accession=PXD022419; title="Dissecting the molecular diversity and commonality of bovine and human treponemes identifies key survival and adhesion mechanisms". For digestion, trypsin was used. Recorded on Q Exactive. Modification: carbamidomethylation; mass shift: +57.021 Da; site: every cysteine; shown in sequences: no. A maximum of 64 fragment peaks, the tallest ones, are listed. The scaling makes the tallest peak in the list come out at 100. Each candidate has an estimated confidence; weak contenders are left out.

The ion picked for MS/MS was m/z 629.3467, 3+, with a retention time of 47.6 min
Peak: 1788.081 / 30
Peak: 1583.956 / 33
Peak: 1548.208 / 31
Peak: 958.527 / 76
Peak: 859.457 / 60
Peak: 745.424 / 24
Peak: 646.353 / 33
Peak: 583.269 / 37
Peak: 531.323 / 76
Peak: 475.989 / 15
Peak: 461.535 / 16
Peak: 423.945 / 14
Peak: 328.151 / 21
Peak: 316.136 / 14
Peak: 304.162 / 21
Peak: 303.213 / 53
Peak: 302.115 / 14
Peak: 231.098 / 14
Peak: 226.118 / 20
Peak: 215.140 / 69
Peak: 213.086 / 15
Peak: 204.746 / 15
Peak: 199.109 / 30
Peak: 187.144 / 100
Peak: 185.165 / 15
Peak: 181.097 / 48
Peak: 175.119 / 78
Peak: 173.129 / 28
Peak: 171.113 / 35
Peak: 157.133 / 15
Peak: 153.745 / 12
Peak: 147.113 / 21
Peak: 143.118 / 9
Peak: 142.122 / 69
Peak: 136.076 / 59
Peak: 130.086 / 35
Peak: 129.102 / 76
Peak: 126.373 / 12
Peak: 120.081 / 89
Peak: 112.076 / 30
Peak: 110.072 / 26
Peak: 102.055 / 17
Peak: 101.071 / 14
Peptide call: ITPTETATIVNVDIDRK (99%)
Mods: none
Molecular formula: C81H140N22O29
Monoisotopic mass: 1885.0157 Da
Precursor mass error: +1.4 ppm
Explained intensity: 44%
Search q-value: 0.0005
Observed mass: 1885.018 Da
Fragment ions: {"147.113": "y1", "303.213": "y2", "531.323": "y4", "646.353": "y5", "745.424": "y6", "859.457": "y7", "958.527": "y8", "215.140": "b2", "129.102": "y1-18", "130.086": "y1-17", "187.144": "a2", "328.151": "int. PTE", "102.055": "Imm-E"}